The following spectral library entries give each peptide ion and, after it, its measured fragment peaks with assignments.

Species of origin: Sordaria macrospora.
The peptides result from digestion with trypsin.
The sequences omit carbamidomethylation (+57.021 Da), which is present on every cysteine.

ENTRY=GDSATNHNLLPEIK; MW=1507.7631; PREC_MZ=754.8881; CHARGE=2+
Ion m/z|I(rel)|Annotation
110.069|0.024|H immonium
129.102|0.200|y1-H2O
130.086|0.133|y1-NH3
133.042|0.026|
147.113|0.268|y1
186.087|0.025|
199.107|0.060|internal PE-CO
227.102|0.314|internal PE
242.076|0.061|b3-H2O
242.184|0.057|y2-H2O
252.109|0.038|internal NH
257.161|0.041|
260.086|0.070|b3
260.196|0.515|y2
285.120|0.027|
312.191|0.032|
313.113|0.047|b4-H2O
340.185|0.174|internal LPE
371.228|0.051|y3-H2O
389.240|0.042|y3
468.280|0.032|y4-H2O
473.310|0.023|
478.277|0.041|internal HNLL
482.285|0.029|y8++
486.291|1.000|y4
580.280|0.032|
589.834|0.039|y10++
592.321|0.038|
599.375|0.109|y5
655.275|0.060|a7
665.263|0.026|b7-H2O
668.863|0.131|y12++
676.333|0.024|
683.273|0.113|b7
693.363|0.054|
712.456|0.056|y6
737.370|0.028|
738.346|0.047|
745.882|0.046|precursor-H2O++
746.376|0.088|precursor-NH3++
779.304|0.025|b8-H2O
780.288|0.051|b8-NH3
797.315|0.158|b8
826.499|0.163|y7
851.434|0.089|
882.408|0.068|a9
892.388|0.052|b9-H2O
893.378|0.084|b9-NH3
910.398|0.386|b9
963.564|0.138|y8
978.457|0.059|
988.438|0.051|
989.422|0.027|
995.482|0.111|a10
1005.469|0.092|b10-H2O
1006.455|0.194|b10-NH3
1023.483|0.796|b10
1024.472|0.039|
1077.583|0.112|
1178.662|0.083|y10
1232.554|0.068|b12-NH3
1249.581|0.304|b12
1318.691|0.026|
1362.665|0.086|b13
Probability: 99%

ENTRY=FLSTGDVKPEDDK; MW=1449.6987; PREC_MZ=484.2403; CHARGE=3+
Ion m/z|I(rel)|Annotation
110.071|0.020|
111.044|0.015|
116.070|0.053|
120.081|1.000|F immonium
129.055|0.014|
129.102|0.298|y1-H2O
130.086|0.062|y1-NH3
143.081|0.073|
147.112|0.110|y1
161.092|0.106|
171.076|0.035|
173.128|0.016|internal LS-CO
189.087|0.104|y3++
201.123|0.019|internal LS
205.101|0.020|
226.119|0.031|
227.102|0.020|internal PE
228.171|0.037|internal VK
233.165|0.585|a2
244.130|0.027|y2-H2O
245.113|0.024|y2-NH3
261.160|0.099|b2
262.139|0.298|y2
274.103|0.052|internal TGD
342.129|0.050|internal PED
343.125|0.027|
361.135|0.101|internal STGD
373.171|0.020|internal TGDV
377.167|0.059|y3
415.718|0.020|y7++
432.209|0.038|
442.193|0.040|
455.186|0.035|
457.154|0.057|internal PEDD
460.202|0.058|
470.226|0.035|internal KPED
475.168|0.025|
487.296|0.019|
506.208|0.021|y4
543.258|0.024|y10-H2O++
552.265|0.074|y10++
567.245|0.014|
568.796|0.017|
569.267|0.030|
584.352|0.082|
585.252|0.071|y5-H2O
586.775|0.030|b11-NH3++
595.780|0.258|y11++
600.773|0.014|
603.261|0.564|y5
644.371|0.012|
652.321|0.030|y12++
684.318|0.013|
713.345|0.026|y6-H2O
731.355|0.146|y6
741.338|0.026|
830.430|0.138|y7
842.389|0.022|
929.419|0.080|
945.451|0.037|y8
984.466|0.024|y9-H2O
1002.475|0.269|y9
1044.445|0.027|
1103.524|0.032|y10
Probability: 99%

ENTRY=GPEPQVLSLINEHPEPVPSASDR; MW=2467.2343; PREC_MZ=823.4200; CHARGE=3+
Ion m/z|I(rel)|Annotation
175.119|0.139|y1
183.113|0.018|
198.124|0.058|internal PQ-CO
226.118|0.488|internal PQ
227.100|0.096|internal PE
256.129|0.092|a3
266.113|0.039|b3-H2O
284.124|0.197|b3
325.187|0.312|internal PQV
337.150|0.080|
408.223|0.031|
436.218|0.043|
438.269|0.082|internal PQVL
507.293|0.019|
509.233|0.045|b5
580.312|0.020|a6
608.304|0.070|b6
632.299|0.318|y6
638.381|0.022|
666.351|0.017|
694.348|0.058|
717.830|0.024|y13++
718.332|0.043|
721.388|0.023|b7
723.701|0.062|
774.875|0.035|
779.439|0.018|
807.432|0.088|
818.075|0.018|
828.424|0.411|y8
831.417|0.035|
874.935|0.247|
906.500|0.021|
922.461|0.042|y17-NH3++
957.454|0.062|y9
972.502|0.017|
980.509|0.125|y18++
981.011|0.363|
994.550|0.054|
1036.523|0.072|
1054.513|1.000|y10
1056.985|0.025|
1076.053|0.019|
1085.036|0.040|
1093.092|0.080|
1093.562|0.541|
1094.049|0.095|
1131.607|0.175|b11-NH3
1149.080|0.041|y21-NH3++
1158.083|0.068|
1191.575|0.220|y11
1320.609|0.040|y12
1358.693|0.024|
1434.662|0.145|y13
1547.750|0.086|y14
1548.705|0.055|
1553.806|0.035|
1574.729|0.020|
1660.824|0.107|y15
1747.858|0.366|y16
1748.834|0.037|
1860.945|0.945|y17
2088.060|0.201|y19
2185.133|0.643|y20
Probability: 99%

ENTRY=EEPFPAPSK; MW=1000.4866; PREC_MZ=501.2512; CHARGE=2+
Ion m/z|I(rel)|Annotation
70.063|0.230|P immonium
84.045|0.084|E-H2O immonium
86.097|0.064|
102.055|0.066|a1
120.081|0.040|F immonium
129.066|0.029|
129.102|0.036|y1-H2O
147.113|0.041|y1
167.081|0.042|internal PS-H2O
169.098|0.028|internal PA
185.092|0.022|internal PS
195.077|0.110|
197.106|0.015|
199.181|0.021|
203.102|0.016|
213.087|0.108|
217.133|0.588|internal PF-CO
227.102|0.010|internal EP
231.098|0.302|a2
234.145|0.036|y2
241.081|0.147|b2-H2O
245.128|0.288|internal PF
250.147|0.019|y5++
259.092|0.103|b2
313.186|0.053|y3-H2O
331.197|0.542|y3
338.134|0.104|b3-H2O
342.182|0.029|internal PFP
353.182|0.024|internal PAPS
371.194|0.011|
372.208|0.105|y7++
402.233|0.079|y4
413.218|0.057|internal PFPA
457.209|0.018|
481.277|0.043|y5-H2O
499.287|1.000|y5
597.299|0.011|internal PFPAPS
646.356|0.131|y6
743.408|0.305|y7
769.438|0.015|
Probability: 99%

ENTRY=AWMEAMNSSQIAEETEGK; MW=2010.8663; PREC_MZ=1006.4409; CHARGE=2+
Ion m/z|I(rel)|Annotation
147.113|0.031|y1
159.092|0.101|W immonium
186.124|0.027|y2-H2O
187.086|0.218|
201.087|0.065|internal EA
204.134|0.228|y2
230.129|0.210|a2
233.095|0.042|internal ME-CO
246.088|0.019|
258.124|1.000|b2
261.090|0.243|internal ME
290.133|0.019|
301.848|0.019|
314.115|0.028|internal MEA-H2O
315.165|0.085|y3-H2O
332.127|0.402|internal MEA
333.177|0.079|y3
389.162|0.218|b3
403.165|0.039|
434.224|0.281|y4
447.169|0.039|internal WME
458.202|0.034|
463.171|0.024|internal MEAM
496.212|0.020|
514.206|0.024|
518.206|0.118|b4
544.224|0.041|
545.254|0.058|y5-H2O
556.215|0.024|
561.246|0.042|a5
563.267|0.294|y5
572.234|0.025|
589.244|0.242|b5
616.283|0.017|
617.232|0.019|
627.262|0.027|
635.242|0.025|
674.292|0.054|y6-H2O
692.309|0.333|y6
720.279|0.114|b6
727.308|0.019|
763.346|0.688|y7
844.332|0.033|
876.428|0.318|y8
881.367|0.024|
921.344|0.033|
987.461|0.072|y9-NH3
988.450|0.035|
1004.475|0.125|
1091.523|0.294|y10
1178.557|0.410|y11
1274.572|0.083|y12-H2O
1276.554|0.088|
1292.595|0.606|y12
1406.592|0.077|
1423.626|0.371|y13
1477.623|0.117|
1494.675|0.183|y14
1495.668|0.353|
1606.678|0.025|y15-NH3
1623.683|0.112|
1624.709|0.280|
1738.719|0.028|
1755.773|0.185|
Probability: 99%

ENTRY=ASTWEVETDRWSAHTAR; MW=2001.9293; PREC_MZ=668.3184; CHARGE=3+
Ion m/z|I(rel)|Annotation
159.077|0.039|b2
159.091|0.285|W immonium
170.060|0.034|
171.077|0.021|
175.119|0.083|y1
187.087|0.037|
201.124|0.019|
219.149|0.075|
242.111|0.110|b3-H2O
247.143|0.043|
260.140|0.140|internal TW-CO
270.125|0.048|internal TW-H2O
288.134|0.121|internal TW
316.129|0.059|internal WE
347.205|0.024|y3
357.155|0.018|
417.177|0.026|internal TWE
428.192|0.031|b4-H2O
449.201|0.018|
484.263|0.039|y4
493.260|0.038|
518.269|0.028|
555.299|0.033|y5
576.266|0.026|
576.604|0.071|
582.278|0.026|
592.283|0.022|y10-NH3++
595.609|0.030|
601.298|0.074|
609.959|0.044|
642.328|0.048|y6
665.820|0.156|
690.318|0.047|
706.343|0.023|y12-NH3++
715.353|0.304|
762.351|0.027|
770.369|0.082|y13-H2O++
770.872|0.188|
771.359|0.038|
779.375|0.444|y13++
779.874|1.000|
807.373|0.025|
811.403|0.021|
818.381|0.059|
828.415|0.064|y7
849.901|0.053|
872.413|0.230|y14++
872.914|0.799|
892.907|0.020|
905.413|0.116|
922.932|0.041|y15++
923.436|0.319|
957.946|0.028|y16-NH3++
966.951|0.122|
984.510|0.279|y8
1090.484|0.101|
1099.537|0.045|y9
1200.586|0.174|y10
1311.608|0.070|y11-H2O
1329.628|0.432|y11
1428.696|0.743|y12
1708.775|0.031|
1726.801|0.081|y14-NH3
1896.859|0.031|
Probability: 99%